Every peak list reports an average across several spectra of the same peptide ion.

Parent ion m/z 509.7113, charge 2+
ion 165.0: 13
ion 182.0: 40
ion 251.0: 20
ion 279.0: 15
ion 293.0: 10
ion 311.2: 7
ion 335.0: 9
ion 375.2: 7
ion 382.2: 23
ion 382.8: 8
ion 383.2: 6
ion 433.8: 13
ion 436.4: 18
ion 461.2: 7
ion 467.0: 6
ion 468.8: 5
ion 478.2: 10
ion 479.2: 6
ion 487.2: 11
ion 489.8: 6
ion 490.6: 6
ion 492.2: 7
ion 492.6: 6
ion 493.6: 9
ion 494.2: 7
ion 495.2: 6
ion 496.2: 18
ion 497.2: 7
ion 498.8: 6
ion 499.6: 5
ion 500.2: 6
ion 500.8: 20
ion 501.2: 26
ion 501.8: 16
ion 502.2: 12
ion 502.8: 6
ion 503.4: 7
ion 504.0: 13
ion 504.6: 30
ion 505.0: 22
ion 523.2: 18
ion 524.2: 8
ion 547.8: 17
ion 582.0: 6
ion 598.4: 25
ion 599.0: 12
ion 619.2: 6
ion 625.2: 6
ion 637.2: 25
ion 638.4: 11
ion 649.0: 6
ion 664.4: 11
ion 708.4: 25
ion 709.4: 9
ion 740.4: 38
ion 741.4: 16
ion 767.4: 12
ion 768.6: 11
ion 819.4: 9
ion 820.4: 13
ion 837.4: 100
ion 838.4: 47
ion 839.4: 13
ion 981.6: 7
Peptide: DYPFNAEY 0.99
Modifications: none
Chemical formula: C48H59N9O16
Theoretical neutral mass: 1017.4080 Da
Cleavages seen: 5 of 7
Residues whose order the peaks leave open: D1-Y2, P3-F4
What each peak is:
y(1) 182.0
a(2) 251.0
b(2) 279.0
y(2) 311.2
y(3) 382.2
y(4)-H2O 478.2
y(4) 496.2
y(4) isotope 497.2
precursor-H2O++ 500.8
b(4) 523.2
b(4) isotope 524.2
b(5)-H2O 619.2
y(5)-H2O 625.2
b(5) 637.2
b(6) 708.4
b(6) isotope 709.4
y(6) 740.4
y(6) isotope 741.4
b(7)-H2O 819.4
b(7)-NH3 820.4
b(7) 837.4
b(7) isotope 838.4

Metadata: The sample is from Danio rerio. Fragmentation type: CID. Fragment tolerance: 0.5 m/z.